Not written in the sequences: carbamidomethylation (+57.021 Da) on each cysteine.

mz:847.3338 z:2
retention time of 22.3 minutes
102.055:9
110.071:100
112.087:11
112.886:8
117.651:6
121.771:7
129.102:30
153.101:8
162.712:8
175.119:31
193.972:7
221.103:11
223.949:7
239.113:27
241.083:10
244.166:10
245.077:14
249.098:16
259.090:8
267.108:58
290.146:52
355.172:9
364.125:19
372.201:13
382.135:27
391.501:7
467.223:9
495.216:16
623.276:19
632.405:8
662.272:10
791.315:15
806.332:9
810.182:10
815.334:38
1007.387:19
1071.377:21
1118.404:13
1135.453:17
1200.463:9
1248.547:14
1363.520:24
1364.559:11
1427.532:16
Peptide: HEDLQTDESSM[+15.9949]DDR
Reliability: fairly confident
Modifications: oxidation on M11
Molecular formula: C64H100N20O32S
Monoisotopic mass: 1692.6533 Da
Error: -0.2 ppm
Share of listed intensity explained: 69%
Bonds covered: 6 of 13
Observed mass: 1692.653 Da
Order not fixed by the main ion series: H1-E2, T6-D12
Peak identities: imm(E) at 102.055, imm(H) at 110.071, imm(R-NH3) at 112.087, y1 at 175.119, a2 at 239.113, int ED at 245.077, b2-H2O at 249.098, b2 at 267.108, y2 at 290.146, b3-H2O at 364.125, b3 at 382.135, a4 at 467.223, b4 at 495.216, b5 at 623.276, y6-CH4SO at 662.272, y7-CH4SO at 791.315, parent-CH4SO 2+ at 815.334, y9-CH4SO at 1007.387, y9 at 1071.377, y10-CH4SO at 1135.453, y12 at 1427.532

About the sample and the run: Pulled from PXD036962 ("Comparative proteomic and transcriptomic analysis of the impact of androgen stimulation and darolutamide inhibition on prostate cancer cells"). Source species: Homo sapiens. For digestion, trypsin was used. Run on Q Exactive Plus, fragmented with HCD.